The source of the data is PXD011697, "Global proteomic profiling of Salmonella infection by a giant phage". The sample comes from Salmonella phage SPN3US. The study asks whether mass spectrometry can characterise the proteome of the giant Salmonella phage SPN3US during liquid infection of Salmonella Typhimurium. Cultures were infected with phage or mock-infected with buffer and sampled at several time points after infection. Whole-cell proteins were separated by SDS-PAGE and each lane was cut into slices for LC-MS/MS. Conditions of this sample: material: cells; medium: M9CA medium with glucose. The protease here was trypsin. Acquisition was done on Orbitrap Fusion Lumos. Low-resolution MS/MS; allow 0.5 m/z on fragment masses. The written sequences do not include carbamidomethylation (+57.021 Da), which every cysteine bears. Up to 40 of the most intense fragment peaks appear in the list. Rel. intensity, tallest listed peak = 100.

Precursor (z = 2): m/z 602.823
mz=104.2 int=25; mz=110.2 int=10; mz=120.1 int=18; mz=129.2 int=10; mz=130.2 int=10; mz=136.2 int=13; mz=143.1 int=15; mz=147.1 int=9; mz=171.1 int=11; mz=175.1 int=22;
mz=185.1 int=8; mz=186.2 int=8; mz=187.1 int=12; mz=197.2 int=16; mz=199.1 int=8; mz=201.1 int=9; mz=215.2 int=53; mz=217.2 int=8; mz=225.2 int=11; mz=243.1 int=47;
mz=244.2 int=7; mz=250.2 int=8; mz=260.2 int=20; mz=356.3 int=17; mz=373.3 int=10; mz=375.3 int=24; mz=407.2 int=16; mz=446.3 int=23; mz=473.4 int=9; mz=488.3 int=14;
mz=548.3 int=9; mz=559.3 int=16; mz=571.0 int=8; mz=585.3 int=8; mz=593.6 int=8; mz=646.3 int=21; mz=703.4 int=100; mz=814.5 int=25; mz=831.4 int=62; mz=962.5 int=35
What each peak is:
175.1,y(1) +R
375.3,y(3) +SL
446.3,y(4) +A
559.3,y(5) +L
646.3,y(6) +S
703.4,y(7) +G
831.4,y(8) +Q
962.5,y(9) +M
243.1,b(2) +EL
814.5,y(8)-17
225.2,b(2)-18
356.3,b(3)-18
215.2,a(2)
104.2,immonium M
Call: ELMQGSLASLR
Posterior probability: 0.99
Monoisotopic mass: 1203.6282 Da
Share of listed intensity explained: 63%
Backbone bonds with an ion: 8 of 10
Order not fixed by the main ion series: E1-L2, S9-L10